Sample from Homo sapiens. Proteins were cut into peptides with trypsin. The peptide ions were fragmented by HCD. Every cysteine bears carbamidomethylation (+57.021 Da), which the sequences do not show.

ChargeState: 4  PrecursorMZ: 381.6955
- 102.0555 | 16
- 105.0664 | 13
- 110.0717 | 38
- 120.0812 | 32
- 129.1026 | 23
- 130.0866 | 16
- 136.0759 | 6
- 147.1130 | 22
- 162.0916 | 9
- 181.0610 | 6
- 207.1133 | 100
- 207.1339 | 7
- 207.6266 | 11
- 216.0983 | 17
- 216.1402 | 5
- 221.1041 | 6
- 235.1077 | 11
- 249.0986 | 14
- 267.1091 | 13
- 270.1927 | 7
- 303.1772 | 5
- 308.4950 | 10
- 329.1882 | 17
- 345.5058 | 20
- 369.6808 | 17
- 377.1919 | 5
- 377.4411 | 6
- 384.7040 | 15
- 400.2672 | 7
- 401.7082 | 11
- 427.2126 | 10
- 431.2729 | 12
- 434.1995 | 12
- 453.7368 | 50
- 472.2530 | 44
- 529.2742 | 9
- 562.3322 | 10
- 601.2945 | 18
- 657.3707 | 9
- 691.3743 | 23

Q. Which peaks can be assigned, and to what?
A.
472.25 → b4
110.07 → imm. H
129.10 → y1-H2O
147.11 → y1
601.29 → b5
329.19 → y5²⁺
369.68 → b6²⁺
102.06 → imm. E
130.09 → y1-NH3
384.70 → y6-H2O²⁺
431.27 → y3
434.20 → b7²⁺
207.63 → y3-NH3²⁺
308.50 → y7³⁺
657.37 → y5
270.19 → b2
377.44 → parent-NH3⁴⁺
216.14 → y3²⁺
377.19 → parent-H2O⁴⁺

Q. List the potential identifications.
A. RLSDEHEPEQRK [99%]